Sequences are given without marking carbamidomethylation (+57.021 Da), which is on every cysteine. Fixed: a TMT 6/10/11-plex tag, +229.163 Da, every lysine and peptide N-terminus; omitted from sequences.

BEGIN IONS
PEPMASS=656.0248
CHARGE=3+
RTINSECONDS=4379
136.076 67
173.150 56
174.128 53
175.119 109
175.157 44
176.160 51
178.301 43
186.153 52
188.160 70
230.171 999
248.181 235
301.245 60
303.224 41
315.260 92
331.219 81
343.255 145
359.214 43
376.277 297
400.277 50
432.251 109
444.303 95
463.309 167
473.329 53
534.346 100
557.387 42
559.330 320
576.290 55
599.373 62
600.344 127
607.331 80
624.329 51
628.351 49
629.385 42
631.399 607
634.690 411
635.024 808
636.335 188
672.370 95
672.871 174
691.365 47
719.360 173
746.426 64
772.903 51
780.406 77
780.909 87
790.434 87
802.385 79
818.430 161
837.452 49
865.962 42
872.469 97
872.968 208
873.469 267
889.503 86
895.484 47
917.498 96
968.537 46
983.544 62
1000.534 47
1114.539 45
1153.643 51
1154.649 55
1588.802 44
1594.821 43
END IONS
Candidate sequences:
* LTDCVVM(+15.99)RDPASK - very high
Chemical formula: C77[13C]8H146N20[15N]2O26S2 | Error: +4.9 ppm | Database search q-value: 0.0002 | Protein: Heterogeneous nuclear ribonucleoproteins A2/B1 (Hnrnpa2b1, O88569) | Position in protein: 47-59 | Species: Mus musculus | Observed mass: 1965.053 Da | Residues the ladder does not order: M7-R8
Matched peaks: 230.171 tag ion, 315.260 a1, 343.255 b1, 376.277 y1, 444.303 b2, 463.309 y2, 534.346 y3, 559.330 b3, 631.399 y4, 634.690 prec-CH4SO+++, 635.024 prec-CH4SO+++ M+1, 691.365 a4, 719.360 b4, 746.426 y5, 790.434 a5, 818.430 b5, 889.503 a6, 917.498 b6, 1000.534 b7-CH4SO

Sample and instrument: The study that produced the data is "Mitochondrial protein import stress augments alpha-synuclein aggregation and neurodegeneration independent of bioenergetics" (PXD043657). Species of origin: Mus musculus. The peptides result from digestion with trypsin. MS/MS acquired on Orbitrap Fusion Lumos.